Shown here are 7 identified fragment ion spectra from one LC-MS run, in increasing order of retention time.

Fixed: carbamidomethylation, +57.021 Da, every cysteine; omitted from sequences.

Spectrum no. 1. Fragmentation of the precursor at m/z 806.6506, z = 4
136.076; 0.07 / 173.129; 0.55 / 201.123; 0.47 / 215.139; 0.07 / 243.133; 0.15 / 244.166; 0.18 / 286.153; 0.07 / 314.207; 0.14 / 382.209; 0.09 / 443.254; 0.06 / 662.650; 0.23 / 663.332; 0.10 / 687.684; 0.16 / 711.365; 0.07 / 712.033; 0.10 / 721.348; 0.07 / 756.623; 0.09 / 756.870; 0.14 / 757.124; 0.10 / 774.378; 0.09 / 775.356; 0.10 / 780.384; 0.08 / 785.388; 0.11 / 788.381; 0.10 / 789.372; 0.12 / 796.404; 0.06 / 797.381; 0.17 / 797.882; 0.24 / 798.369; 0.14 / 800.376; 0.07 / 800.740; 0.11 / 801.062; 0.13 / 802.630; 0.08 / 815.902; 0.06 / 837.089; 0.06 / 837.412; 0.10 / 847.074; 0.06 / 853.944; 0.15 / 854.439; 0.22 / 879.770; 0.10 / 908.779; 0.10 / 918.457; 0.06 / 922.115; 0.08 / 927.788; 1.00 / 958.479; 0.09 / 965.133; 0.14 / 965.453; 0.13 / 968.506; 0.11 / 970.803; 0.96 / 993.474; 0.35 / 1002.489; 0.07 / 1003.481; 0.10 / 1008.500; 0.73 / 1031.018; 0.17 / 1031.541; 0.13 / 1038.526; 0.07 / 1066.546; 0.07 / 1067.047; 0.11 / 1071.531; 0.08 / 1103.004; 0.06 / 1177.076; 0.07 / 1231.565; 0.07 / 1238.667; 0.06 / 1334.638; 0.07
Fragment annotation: y(2)+ 244.17, y(11)++ 663.33, y(13)++ 780.38, y(14)++ 815.90, y(17)++ 993.47, y(17)+++ 662.65, y(21)++ 1177.08, y(22)+++ 837.09, y(23)+++ 879.77, y(24)+++ 908.78, y(25)+++ 927.79, y(26)+++ 970.80, y(27)+++ 1008.50, y(27)++++ 756.62, b(2)+ 201.12, b(3)+ 314.21, b(4)+ 443.25, b(9)+ 968.51, b(12)+ 1238.67, b(8)-NH3+ 854.44, b(15)-H2O++ 788.38, a(2)+ 173.13, internal-LE-CO 215.14, internal-LE 243.13, y(27)++++ iso1 756.87, y(27)++++ iso2 757.12
Putative IDs:
1. SLLEGSQRPQAAPEEASFPRDQEATHFPK 0.90
Mods: none
Error: +1.2 ppm
Measured neutral mass: 3222.573 Da

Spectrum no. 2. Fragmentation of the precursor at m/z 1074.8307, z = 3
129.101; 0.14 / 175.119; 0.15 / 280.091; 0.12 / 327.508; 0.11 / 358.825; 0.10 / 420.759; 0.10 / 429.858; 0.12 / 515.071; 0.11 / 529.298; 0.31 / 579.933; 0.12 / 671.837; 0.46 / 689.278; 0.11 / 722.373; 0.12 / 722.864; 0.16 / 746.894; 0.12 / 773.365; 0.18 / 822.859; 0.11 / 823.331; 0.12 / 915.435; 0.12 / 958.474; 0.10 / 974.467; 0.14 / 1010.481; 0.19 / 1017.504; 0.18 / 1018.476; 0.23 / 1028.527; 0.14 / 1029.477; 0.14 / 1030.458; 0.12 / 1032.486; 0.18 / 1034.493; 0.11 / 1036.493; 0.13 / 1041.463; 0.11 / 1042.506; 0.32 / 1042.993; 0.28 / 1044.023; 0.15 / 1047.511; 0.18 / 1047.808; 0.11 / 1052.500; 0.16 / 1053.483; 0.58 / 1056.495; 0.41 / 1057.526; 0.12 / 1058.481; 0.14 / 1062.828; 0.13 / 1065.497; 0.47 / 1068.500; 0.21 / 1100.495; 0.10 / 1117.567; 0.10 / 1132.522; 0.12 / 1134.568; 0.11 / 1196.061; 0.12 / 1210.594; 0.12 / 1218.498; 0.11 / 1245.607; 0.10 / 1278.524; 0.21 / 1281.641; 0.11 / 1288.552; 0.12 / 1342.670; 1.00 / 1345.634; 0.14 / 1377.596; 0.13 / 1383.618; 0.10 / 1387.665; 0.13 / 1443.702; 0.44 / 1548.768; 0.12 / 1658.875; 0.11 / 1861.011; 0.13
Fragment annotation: y(5)+ 529.30, y(9)+ 1017.50, y(10)+ 1132.52, y(11)+ 1245.61, y(12)+ 1342.67, y(12)++ 671.84, y(13)+ 1443.70, y(13)++ 722.37, b(7)+ 773.37, b(11)+ 1278.52, b(12)+ 1377.60, y(1)-H2O+ 129.10, b(10)-H2O+ 1100.50
Putative IDs:
1. AETKDLDEDTCVESSVTPLDTNCLPSPTK 0.90
Mods: only the fixed ones
Error: +3.4 ppm
Measured neutral mass: 3221.470 Da

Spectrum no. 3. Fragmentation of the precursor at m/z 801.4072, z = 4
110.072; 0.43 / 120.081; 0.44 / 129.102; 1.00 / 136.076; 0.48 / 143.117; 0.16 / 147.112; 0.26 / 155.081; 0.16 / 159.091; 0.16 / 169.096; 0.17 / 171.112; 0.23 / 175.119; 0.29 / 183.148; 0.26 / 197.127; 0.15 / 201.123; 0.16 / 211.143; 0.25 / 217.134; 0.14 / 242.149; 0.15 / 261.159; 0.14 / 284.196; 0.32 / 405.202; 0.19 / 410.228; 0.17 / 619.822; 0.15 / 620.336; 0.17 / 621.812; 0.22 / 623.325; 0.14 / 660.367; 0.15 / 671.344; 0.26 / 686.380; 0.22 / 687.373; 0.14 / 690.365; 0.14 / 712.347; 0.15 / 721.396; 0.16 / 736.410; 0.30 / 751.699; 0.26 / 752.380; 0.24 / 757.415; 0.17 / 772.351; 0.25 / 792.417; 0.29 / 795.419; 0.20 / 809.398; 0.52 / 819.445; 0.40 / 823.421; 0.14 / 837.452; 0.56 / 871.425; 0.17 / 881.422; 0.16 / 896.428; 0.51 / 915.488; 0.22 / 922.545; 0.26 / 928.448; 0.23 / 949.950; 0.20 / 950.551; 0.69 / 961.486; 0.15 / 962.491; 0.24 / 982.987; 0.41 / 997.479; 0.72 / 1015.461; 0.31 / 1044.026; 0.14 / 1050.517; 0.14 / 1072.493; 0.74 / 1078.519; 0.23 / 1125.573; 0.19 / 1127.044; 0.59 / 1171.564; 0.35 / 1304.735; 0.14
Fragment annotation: y(1)+ 175.12, y(5)+ 712.35, y(6)+ 809.40, y(6)++ 405.20, y(7)+ 896.43, y(8)+ 997.48, y(9)+ 1125.57, y(14)++ 881.42, y(15)++ 949.95, y(18)++ 1078.52, y(19)++ 1127.04, y(19)+++ 751.70, b(7)+ 623.33, b(8)+ 736.41, b(9)+ 837.45, b(10)+ 950.55, b(14)+ 1304.74, b(15)++ 721.40, b(19)++ 982.99, b(9)-H2O+ 819.45, b(9)-H2O++ 410.23, a(10)+ 922.55, internal-GP 155.08, internal-PA 169.10, internal-LP-CO 183.15, internal-SL 201.12, internal-LP 211.14, imm. H 110.07, imm. F 120.08, imm. Y 136.08
Putative IDs:
1. SGGPRPAITLPGSLHFTCDLKTSPYCLTR 0.99
Mods: only the fixed ones
Error: -2.1 ppm
Measured neutral mass: 3201.600 Da

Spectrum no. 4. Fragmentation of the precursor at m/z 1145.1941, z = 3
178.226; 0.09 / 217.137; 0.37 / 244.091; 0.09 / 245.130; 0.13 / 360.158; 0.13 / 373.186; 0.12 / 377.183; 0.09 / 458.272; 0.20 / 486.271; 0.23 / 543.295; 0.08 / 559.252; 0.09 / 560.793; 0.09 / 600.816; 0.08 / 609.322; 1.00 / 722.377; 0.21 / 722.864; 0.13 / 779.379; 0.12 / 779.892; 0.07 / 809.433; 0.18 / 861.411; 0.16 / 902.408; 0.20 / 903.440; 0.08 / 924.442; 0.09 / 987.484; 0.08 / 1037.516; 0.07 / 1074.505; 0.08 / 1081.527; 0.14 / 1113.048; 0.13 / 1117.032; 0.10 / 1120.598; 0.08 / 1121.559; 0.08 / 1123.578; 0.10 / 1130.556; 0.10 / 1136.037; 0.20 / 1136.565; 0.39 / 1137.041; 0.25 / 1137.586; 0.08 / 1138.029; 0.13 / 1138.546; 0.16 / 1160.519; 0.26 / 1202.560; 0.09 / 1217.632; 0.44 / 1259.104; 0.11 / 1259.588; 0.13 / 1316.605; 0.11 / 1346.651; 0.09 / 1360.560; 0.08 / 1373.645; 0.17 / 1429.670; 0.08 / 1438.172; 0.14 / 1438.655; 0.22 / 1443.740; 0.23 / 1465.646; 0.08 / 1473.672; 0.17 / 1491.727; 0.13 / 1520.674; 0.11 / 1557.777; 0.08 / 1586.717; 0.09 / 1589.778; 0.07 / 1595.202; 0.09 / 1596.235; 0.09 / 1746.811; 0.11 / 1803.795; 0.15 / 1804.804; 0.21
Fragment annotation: y(6)+ 809.43, y(9)+ 1120.60, y(9)++ 560.79, y(10)+ 1217.63, y(10)++ 609.32, y(11)+ 1346.65, y(12)+ 1443.74, y(12)++ 722.38, y(13)+ 1557.78, y(13)++ 779.38, y(17)++ 1037.52, y(19)++ 1138.03, y(20)++ 1202.56, y(21)++ 1259.10, y(22)++ 1316.61, y(23)++ 1373.65, y(24)++ 1438.17, y(25)++ 1473.67, y(27)++ 1595.20, b(2)+ 245.13, b(3)+ 360.16, b(5)+ 559.25, b(12)+ 1360.56, y(10)-NH3++ 600.82, y(24)-NH3++ 1429.67, y(27)-NH3++ 1586.72, a(2)+ 217.14, internal-DQ 244.09
Putative IDs:
1. MLDQAENDLENSTTWQNPEPPVDFRVMEK 0.99
Mods: none
Error: +0.1 ppm
Measured neutral mass: 3432.560 Da

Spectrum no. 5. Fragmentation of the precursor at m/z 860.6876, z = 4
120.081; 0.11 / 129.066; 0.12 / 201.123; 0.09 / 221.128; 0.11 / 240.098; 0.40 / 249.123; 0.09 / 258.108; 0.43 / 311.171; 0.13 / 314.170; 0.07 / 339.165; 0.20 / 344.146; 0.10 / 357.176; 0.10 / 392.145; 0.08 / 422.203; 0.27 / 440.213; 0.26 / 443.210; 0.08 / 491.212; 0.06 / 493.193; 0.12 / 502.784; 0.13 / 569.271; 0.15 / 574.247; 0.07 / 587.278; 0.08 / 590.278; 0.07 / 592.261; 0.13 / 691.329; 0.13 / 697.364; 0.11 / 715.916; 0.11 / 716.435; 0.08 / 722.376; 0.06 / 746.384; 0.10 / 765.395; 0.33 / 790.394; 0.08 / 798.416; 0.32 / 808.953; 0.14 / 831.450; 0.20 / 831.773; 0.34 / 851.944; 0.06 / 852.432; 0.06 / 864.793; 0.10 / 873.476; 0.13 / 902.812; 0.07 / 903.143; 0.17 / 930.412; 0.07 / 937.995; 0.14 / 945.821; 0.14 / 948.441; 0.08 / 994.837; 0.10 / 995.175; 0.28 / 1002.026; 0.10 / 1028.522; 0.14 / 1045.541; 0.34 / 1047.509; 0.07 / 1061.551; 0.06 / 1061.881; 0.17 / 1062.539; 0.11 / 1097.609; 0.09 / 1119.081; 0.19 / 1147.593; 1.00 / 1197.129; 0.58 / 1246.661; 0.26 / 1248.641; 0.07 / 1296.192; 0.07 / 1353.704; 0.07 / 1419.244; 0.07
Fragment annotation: y(8)++ 502.78, y(12)++ 715.92, y(13)++ 808.95, y(14)++ 873.48, y(15)++ 938.00, y(16)++ 1002.03, y(17)++ 1045.54, y(17)+++ 697.36, y(18)++ 1119.08, y(18)+++ 746.38, y(19)++ 1147.59, y(19)+++ 765.40, y(20)++ 1197.13, y(20)+++ 798.42, y(21)++ 1246.66, y(21)+++ 831.45, y(22)++ 1296.19, y(23)++ 1353.70, y(23)+++ 902.81, y(24)+++ 945.82, y(25)+++ 994.84, y(26)+++ 1028.52, y(27)+++ 1061.55, b(2)+ 258.11, b(3)+ 357.18, b(8)+ 948.44, b(9)+ 1047.51, b(2)-H2O+ 240.10, b(3)-H2O+ 339.17, b(4)-H2O+ 440.21, b(5)-H2O+ 587.28, b(8)-H2O+ 930.41, internal-VT 201.12, internal-TF-CO 221.13, internal-TF 249.12, internal-DVV 314.17, internal-EDV 344.15, internal-FED 392.15, internal-EDVV 443.21, internal-FEDV 491.21, internal-TFED 493.19, imm. F 120.08, y(23)+++ iso1 903.14, y(25)+++ iso1 995.18, y(27)+++ iso1 1061.88
Putative IDs:
1. EQVTFEDVVVGFSQEEWGQLKPAQRTLYR 0.99
Mods: none
Error: +0.1 ppm
Measured neutral mass: 3438.721 Da

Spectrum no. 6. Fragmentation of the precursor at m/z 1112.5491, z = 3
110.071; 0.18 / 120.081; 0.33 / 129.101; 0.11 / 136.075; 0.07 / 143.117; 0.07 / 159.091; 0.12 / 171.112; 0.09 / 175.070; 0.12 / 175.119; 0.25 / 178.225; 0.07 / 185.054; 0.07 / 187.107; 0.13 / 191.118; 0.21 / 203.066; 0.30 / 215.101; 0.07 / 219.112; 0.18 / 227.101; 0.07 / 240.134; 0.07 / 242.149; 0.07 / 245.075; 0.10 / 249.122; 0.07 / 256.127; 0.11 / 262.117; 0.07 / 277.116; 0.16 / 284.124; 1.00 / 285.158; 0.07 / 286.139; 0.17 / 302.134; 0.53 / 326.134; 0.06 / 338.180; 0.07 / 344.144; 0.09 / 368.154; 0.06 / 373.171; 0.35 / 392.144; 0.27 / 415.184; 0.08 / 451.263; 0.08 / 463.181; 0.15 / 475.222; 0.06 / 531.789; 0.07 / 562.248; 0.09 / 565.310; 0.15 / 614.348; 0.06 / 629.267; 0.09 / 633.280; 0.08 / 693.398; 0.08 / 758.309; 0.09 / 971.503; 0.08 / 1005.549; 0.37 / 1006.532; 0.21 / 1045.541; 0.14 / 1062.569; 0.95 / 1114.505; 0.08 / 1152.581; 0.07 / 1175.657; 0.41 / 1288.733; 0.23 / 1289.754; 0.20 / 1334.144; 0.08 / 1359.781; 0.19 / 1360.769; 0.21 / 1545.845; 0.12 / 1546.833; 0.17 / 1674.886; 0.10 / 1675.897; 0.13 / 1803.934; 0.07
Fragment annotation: y(1)+ 175.12, y(2)+ 338.18, y(3)+ 451.26, y(4)+ 565.31, y(5)+ 693.40, y(8)+ 1005.55, y(9)+ 1062.57, y(9)++ 531.79, y(10)+ 1175.66, y(11)+ 1288.73, y(12)+ 1359.78, y(13)+ 1545.85, y(14)+ 1674.89, y(15)+ 1803.93, b(2)+ 203.07, b(3)+ 302.13, b(4)+ 373.17, y(9)-NH3+ 1045.54, b(2)-H2O+ 185.05, b(3)-H2O+ 284.12, a(2)+ 175.07, internal-VA-CO 143.12, internal-VA 171.11, internal-SV 187.11, internal-AF-CO 191.12, internal-DV 215.10, internal-AF 219.11, internal-ED 245.08, internal-FT 249.12, internal-NF 262.12, internal-FE 277.12, internal-AVN 285.16, internal-DVA 286.14, internal-EDV-H2O 326.13, internal-EDV 344.14, internal-THE 368.15, internal-FED 392.14, internal-EDVA 415.18, internal-AFED 463.18, imm. H 110.07, imm. F 120.08, imm. Y 136.08, imm. W 159.09, y(14)+ iso1 1675.90
Putative IDs:
1. DSVAFEDVAVNFTHEEWALLGPSQKNLYR 0.99
Mods: none
Error: -0.1 ppm
Measured neutral mass: 3334.625 Da

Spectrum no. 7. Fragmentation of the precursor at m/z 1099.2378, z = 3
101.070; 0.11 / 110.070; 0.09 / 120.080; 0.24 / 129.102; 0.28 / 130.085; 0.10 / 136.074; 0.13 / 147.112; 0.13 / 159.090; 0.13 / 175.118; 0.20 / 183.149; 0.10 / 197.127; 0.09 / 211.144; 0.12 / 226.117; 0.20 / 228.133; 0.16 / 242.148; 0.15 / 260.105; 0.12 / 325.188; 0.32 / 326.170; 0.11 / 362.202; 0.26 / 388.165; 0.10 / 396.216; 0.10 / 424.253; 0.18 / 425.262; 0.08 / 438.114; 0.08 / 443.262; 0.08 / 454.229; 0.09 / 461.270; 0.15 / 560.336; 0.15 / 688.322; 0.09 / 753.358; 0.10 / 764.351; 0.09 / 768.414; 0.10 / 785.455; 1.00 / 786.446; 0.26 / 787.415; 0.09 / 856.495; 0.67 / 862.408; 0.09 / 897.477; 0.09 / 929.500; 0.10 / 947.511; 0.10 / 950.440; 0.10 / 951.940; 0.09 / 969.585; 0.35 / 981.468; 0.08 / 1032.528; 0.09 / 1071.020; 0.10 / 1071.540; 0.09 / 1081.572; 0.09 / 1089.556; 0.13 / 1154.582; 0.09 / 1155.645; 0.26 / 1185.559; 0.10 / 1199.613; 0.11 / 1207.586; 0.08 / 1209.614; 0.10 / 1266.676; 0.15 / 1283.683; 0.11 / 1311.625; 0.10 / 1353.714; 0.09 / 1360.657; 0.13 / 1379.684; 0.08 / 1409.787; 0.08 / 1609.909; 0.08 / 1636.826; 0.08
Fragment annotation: y(1)+ 147.11, y(3)+ 362.20, y(4)+ 461.27, y(5)+ 560.34, y(7)+ 785.46, y(8)+ 856.50, y(9)+ 969.59, y(10)+ 1155.65, b(8)+ 947.51, b(10)+ 1209.61, b(19)++ 1071.02, y(1)-H2O+ 129.10, y(1)-NH3+ 130.09, y(4)-H2O+ 443.26, y(7)-NH3+ 768.41, y(11)-NH3+ 1266.68, b(3)-H2O+ 326.17, b(4)-H2O+ 454.23, b(6)-H2O+ 688.32, b(8)-H2O+ 929.50, b(15)-H2O+ 1636.83, internal-PQ 226.12, internal-VQ 228.13, internal-LQ 242.15, internal-QM 260.11, internal-PQV 325.19, internal-QMQ 388.17, internal-PQVV 424.25, imm. Q 101.07, imm. F 120.08, imm. W 159.09
Putative IDs:
1. ETLQFSKLFDASSSLVQMQWIAPQVVSQK 0.90
Mods: none
Error: -1.3 ppm
Measured neutral mass: 3294.692 Da

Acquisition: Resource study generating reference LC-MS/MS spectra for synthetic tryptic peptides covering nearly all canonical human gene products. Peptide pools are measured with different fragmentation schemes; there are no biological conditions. Sample conditions: run type: standard. Ions fragmented via HCD. Origin: chemical peptide synthesis.